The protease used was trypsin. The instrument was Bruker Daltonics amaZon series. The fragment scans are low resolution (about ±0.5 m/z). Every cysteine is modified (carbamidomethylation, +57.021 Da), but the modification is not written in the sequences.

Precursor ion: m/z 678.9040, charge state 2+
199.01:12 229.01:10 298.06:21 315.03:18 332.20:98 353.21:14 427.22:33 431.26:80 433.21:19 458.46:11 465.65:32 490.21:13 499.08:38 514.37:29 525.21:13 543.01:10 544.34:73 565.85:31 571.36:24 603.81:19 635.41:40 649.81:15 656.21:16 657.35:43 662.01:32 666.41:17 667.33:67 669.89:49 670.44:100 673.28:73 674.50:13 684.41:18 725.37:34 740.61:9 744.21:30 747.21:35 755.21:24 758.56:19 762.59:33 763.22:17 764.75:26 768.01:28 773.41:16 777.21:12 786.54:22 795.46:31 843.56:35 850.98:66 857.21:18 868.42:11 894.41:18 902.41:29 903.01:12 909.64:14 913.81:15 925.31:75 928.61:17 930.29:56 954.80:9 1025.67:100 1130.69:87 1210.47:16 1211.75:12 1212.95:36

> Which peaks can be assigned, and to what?
332.20 y3; 673.28 y6; 786.54 y7; 843.56 y8; 930.29 y9; 465.65 y9^2; 1130.69 y11; 565.85 y11^2; 298.06 b3; 427.22 b4; 514.37 b5; 571.36 b6; 684.41 b7; 1025.67 b10; 666.41 b7-H2O; 894.41 b9-H2O; 199.01 a2; 669.89 p-H2O^2

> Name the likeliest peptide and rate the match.
1) ILAESGLDLINAK 0.99

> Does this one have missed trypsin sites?
Zero missed sites.

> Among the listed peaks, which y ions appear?
y3, y6, y7, y8, y9 and y11.

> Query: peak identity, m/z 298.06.
Peak m/z 298.06 -> b3: the first 3 residues (ILA), charge 1+.

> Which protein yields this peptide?
Succinate--CoA ligase [ADP-forming] subunit beta (sucC_2, A0A5K7Z823, Desulfosarcina widdelii), residues 362 to 374.